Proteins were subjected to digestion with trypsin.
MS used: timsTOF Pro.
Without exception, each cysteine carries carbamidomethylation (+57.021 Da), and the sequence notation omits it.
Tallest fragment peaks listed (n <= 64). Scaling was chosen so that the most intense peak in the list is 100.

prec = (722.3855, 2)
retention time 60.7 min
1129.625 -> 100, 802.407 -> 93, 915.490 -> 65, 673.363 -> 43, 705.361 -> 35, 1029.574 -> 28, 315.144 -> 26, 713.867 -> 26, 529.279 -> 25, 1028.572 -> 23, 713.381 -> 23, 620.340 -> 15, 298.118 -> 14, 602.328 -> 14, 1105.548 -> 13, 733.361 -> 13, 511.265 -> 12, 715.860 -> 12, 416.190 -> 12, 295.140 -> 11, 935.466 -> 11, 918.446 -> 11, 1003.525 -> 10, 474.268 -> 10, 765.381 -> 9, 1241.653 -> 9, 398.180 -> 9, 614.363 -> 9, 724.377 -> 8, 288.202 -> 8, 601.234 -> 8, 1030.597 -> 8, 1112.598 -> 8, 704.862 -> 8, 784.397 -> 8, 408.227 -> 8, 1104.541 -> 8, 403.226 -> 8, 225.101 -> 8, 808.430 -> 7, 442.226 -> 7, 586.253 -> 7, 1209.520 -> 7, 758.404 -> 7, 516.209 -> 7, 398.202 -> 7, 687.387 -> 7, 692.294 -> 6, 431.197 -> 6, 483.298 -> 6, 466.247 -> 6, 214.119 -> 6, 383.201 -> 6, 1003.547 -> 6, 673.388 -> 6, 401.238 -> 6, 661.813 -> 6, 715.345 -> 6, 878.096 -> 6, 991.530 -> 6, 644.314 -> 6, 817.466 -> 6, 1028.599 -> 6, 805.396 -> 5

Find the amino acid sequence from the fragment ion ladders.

Since the precursor at m/z 722.3855 has charge 2+, its neutral mass is 1442.756 Da.

The y series is read from the C-terminus and starts from water plus a proton (19.018):
y2 288.202: +269.184 = a gap (could be L/I + R, in either order)
y3 403.226: +115.024 = D
y4 474.268: +71.042 = A
y5 602.328: +128.060 = Q
y6 673.363: +71.035 = A
y7 802.407: +129.044 = E
y8 915.490: +113.083 = L/I
y9 1028.572: +113.082 = L/I
y10 1129.625: +101.053 = T
The last y ion falls 314.14 short of MH+, which corresponds to a gap (could be Q + W, in either order)

b series, read from the N-terminus, starting from a proton (1.007):
b2 315.144: +314.137 = a gap (could be Q + W, in either order)
b3 416.190: +101.046 = T
b4 529.279: +113.089 = L/I

The steps fix <314.137>TLLEAQAD<269.184>, where a mass stands for residues that they leave open. Leu and Ile weigh the same, so both are written L.

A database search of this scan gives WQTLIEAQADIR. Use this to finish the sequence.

The gap of 314.137 is WQ, calculated 314.138.
The gap of 269.184 is IR, calculated 269.185.
Total: 1442.752 Da calculated, 1442.756 Da from the precursor.

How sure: 0.99
Fragment ions: y2 (288.20), y3 (403.23), y4 (474.27), y5 (602.33), y6 (673.36), y7 (802.41), y8 (915.49), y9 (1028.57), y10 (1129.63), b2 (315.14), b3 (416.19), b4 (529.28), y7-H2O (784.40), y10-NH3 (1112.60), y11-H2O^2+ (620.34), b2-NH3 (298.12), b3-H2O (398.18), b4-H2O (511.27), prec-H2O^2+ (713.38), prec-NH3^2+ (713.87), y9 iso1 (1029.57)